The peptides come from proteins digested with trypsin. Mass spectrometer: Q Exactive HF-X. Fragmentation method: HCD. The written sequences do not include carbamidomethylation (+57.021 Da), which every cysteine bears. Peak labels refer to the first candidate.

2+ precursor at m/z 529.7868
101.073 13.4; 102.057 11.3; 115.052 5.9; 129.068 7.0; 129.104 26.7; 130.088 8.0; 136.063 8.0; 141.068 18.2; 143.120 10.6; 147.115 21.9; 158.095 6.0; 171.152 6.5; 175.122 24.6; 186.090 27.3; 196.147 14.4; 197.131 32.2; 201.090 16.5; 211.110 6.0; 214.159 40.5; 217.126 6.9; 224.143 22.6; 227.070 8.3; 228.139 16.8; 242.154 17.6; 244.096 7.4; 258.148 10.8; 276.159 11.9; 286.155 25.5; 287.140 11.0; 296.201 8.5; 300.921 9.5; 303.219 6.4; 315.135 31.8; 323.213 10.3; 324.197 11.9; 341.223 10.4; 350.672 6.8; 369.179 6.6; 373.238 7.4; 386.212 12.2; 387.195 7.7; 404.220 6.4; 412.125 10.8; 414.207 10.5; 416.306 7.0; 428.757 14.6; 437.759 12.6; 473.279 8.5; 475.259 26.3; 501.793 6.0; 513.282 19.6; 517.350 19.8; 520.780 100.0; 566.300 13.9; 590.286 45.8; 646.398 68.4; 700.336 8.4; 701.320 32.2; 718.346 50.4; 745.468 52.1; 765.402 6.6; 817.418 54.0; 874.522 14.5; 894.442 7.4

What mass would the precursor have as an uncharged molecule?
1057.559 Da, calculated as (m/z − 1.00728) × 2.

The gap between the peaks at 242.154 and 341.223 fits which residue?
The match is valine (V): gap 99.069, residue mass 99.068.

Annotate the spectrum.
147.12 y1 +K; 276.16 y2 +E; 404.22 y3 +Q; 475.26 y4 +A; 590.29 y5 +D; 718.35 y6 +Q; 817.42 y7 +V; 242.15 b2 +QL; 341.22 b3 +V; 129.10 y1-H2O; 130.09 y1-NH3; 258.15 y2-H2O; 386.21 y3-H2O; 387.20 y3-NH3; 700.34 y6-H2O; 701.32 y6-NH3; 350.67 y6-H2O^2; 224.14 b2-H2O; 323.21 b3-H2O; 324.20 b3-NH3; 566.30 b5-H2O; 765.40 b7-H2O; 894.44 b8-H2O; 101.07 a1; 214.16 a2; 520.78 precursor-H2O^2; 228.14 int VQ; 244.10 int QD; 102.06 immonium E

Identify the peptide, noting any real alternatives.
QLVQDAQEK - confident, 99%
Further peaks fit a co-eluting peptide: GGAEVETLRK/2 at m/z 530.30, with 115.05 b2; 186.09 b3; 303.22 y2; 315.14 b4; 414.21 b5; 416.31 y3; 517.35 y4; 646.40 y5; 745.47 y6